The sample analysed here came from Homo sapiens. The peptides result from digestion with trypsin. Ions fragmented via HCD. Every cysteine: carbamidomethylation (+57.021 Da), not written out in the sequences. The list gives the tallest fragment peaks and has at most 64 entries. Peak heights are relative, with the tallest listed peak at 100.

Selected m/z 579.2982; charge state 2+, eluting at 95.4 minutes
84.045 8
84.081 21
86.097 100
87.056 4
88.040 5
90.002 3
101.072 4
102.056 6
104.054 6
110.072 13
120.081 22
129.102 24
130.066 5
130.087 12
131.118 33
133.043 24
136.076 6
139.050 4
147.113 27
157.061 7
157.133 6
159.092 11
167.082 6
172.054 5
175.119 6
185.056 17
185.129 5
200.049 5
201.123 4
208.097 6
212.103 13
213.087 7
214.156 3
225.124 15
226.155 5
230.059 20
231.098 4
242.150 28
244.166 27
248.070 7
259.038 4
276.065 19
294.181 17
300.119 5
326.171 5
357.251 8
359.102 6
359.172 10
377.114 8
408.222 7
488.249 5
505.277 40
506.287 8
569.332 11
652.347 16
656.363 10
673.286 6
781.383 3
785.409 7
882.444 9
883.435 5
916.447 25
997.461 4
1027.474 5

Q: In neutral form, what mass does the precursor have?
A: Multiplying (m/z − 1.00728) by 2 gives a neutral mass of 1156.582 Da.

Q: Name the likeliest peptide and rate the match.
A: {"LQMESPDLPK": "secure"}

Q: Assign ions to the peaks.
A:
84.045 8 E-H2O immonium
84.081 21 K-NH3 immonium
86.097 100 L/I immonium
87.056 4 ?
88.040 5 D immonium
90.002 3 ?
101.072 4 Q immonium
102.056 6 E immonium
104.054 6 M immonium
110.072 13 ?
120.081 22 ?
129.102 24 y1-H2O
130.066 5 ?
130.087 12 y1-NH3
131.118 33 ?
133.043 24 ?
136.076 6 ?
139.050 4 ?
147.113 27 y1
157.061 7 ?
157.133 6 ?
159.092 11 ?
167.082 6 ?
172.054 5 ?
175.119 6 ?
185.056 17 ?
185.129 5 ?
200.049 5 ?
201.123 4 ?
208.097 6 ?
212.103 13 ?
213.087 7 ?
214.156 3 a2
225.124 15 b2-NH3
226.155 5 y2-H2O
230.059 20 ?
231.098 4 ?
242.150 28 b2
244.166 27 y2
248.070 7 ?
259.038 4 ?
276.065 19 ?
294.181 17 ?
300.119 5 internal SPD
326.171 5 internal PDL
357.251 8 y3
359.102 6 ?
359.172 10 ?
377.114 8 ?
408.222 7 ?
488.249 5 ?
505.277 40 ?
506.287 8 ?
569.332 11 y5
652.347 16 ?
656.363 10 y6
673.286 6 ?
781.383 3 ?
785.409 7 y7
882.444 9 ?
883.435 5 ?
916.447 25 y8
997.461 4 ?
1027.474 5 y9-NH3

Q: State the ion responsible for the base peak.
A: m/z 86.097: L/I immonium, the immonium ion of leucine or isoleucine.

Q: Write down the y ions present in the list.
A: y1, y2, y3, y5, y6, y7 and y8.

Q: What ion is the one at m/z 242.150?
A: m/z 242.150, ion b2, the first 2 residues (LQ), charge 1+.

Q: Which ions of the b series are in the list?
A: b2.